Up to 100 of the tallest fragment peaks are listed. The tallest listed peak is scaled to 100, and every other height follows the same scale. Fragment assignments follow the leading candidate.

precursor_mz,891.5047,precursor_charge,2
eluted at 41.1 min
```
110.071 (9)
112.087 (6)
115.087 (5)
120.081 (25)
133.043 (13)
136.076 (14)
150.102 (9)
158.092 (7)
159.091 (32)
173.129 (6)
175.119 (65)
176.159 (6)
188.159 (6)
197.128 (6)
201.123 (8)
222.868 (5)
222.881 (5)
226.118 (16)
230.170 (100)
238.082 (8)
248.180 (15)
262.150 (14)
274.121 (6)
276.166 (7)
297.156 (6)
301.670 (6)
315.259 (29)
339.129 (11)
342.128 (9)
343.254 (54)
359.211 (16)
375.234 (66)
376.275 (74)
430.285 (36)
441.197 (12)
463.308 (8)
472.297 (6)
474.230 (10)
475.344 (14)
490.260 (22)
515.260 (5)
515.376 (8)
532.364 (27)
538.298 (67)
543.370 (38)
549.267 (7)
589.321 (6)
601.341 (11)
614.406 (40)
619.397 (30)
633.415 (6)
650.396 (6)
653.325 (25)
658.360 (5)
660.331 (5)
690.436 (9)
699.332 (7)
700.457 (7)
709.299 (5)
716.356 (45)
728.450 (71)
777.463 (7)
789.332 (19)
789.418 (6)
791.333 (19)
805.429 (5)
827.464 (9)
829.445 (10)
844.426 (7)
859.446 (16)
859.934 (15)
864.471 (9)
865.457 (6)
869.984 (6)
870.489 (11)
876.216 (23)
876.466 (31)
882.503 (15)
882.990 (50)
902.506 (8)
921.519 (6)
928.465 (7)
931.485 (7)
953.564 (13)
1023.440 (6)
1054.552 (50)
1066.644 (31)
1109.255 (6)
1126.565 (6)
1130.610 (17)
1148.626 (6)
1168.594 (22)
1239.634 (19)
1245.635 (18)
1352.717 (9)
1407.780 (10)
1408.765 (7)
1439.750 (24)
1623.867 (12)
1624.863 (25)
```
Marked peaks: 175.119 = y1 +R, 276.166 = y2 +T, 375.234 = y3 +V, 490.260 = y4 +D, 716.356 = y6 +PE, 829.445 = y7 +L, 1054.552 = y9 +PQ, 1168.594 = y10 +N, 1239.634 = y11 +A, 1352.717 = y12 +L, 1439.750 = y13 +S, 343.254 = b1 +(tmt)-L, 430.285 = b2 +S, 543.370 = b3 +L, 614.406 = b4 +A, 728.450 = b5 +N, 953.564 = b7 +PQ, 1066.644 = b8 +L, 158.092 = y1-NH3, 699.332 = y6-NH3, 315.259 = a1, 515.376 = a3, 700.457 = a5, 882.503 = prec-H2O(2+), 882.990 = prec-NH3(2+), 173.129 = int(SL-CO), 201.123 = int(SL), 226.118 = int(PQ), 342.128 = int(PED), 441.197 = int(PEDV), 112.087 = R-NH3 immonium, 230.170 = tag ion
Leading candidate: (tmt)-LSLANPQLPEDVTR
Confidence: 99%
Elemental formula: C75[13C]4H133N20[15N]O25
Calculated mass: 1780.9886 Da
Intensity explained: 51%
Backbone bonds with an ion: 11 of 13
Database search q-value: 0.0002

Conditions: The sample derives from Oceanidesulfovibrio marinus. Experimental condition: run type: fraction series; strain: CS1; material: cells. Enzymatic digestion was performed using trypsin. Instrument and fragmentation method: Q Exactive Plus, HCD.